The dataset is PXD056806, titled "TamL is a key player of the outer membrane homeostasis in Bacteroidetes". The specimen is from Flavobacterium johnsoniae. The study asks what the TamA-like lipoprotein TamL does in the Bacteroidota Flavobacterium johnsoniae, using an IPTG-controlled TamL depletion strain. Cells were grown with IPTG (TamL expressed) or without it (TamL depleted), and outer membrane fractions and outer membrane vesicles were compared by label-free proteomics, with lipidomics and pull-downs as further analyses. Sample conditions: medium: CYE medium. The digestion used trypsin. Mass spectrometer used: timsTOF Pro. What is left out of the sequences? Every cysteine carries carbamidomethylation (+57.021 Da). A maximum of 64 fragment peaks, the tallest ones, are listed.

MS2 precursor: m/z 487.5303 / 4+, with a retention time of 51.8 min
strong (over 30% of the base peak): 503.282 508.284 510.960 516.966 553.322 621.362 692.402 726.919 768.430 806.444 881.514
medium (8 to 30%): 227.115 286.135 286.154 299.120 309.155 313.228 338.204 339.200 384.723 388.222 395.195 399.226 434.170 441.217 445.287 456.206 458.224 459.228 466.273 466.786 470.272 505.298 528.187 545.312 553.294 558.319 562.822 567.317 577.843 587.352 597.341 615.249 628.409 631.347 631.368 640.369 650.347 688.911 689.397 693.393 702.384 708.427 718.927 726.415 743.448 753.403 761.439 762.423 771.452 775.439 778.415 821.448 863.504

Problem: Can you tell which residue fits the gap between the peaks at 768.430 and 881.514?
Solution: Gap 113.084: leucine or isoleucine (L/I), residue mass 113.084.

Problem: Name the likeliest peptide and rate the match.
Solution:
* GEVLPGATVEIIHKPTGTK	99%

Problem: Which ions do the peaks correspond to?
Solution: 503.282 [y5], 631.368 [y6 +K], 768.430 [y7 +H], 384.723 [y7^2], 881.514 [y8 +I], 726.415 [y14^2], 516.966 [y15^3 +P], 286.135 [b3 +GEV], 399.226 [b4 +L], 553.294 [b6 +PG], 771.452 [b15^2], 567.317 [b17^3 +TG], 388.222 [y4-H2O], 863.504 [y8-H2O], 553.322 [y10-H2O^2], 688.911 [y13-H2O^2], 689.397 [y13-NH3^2], 806.444 [b9-H2O], 762.423 [b15-H2O^2], 339.200 [int. LPGA]

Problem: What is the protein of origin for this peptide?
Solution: TonB-dependent transporter Oar-like beta-barrel domain-containing protein (Fjoh_3841, A5FD66), residues 34 to 52.

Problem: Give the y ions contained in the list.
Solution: y5, y6, y7, y8, y14 and y15.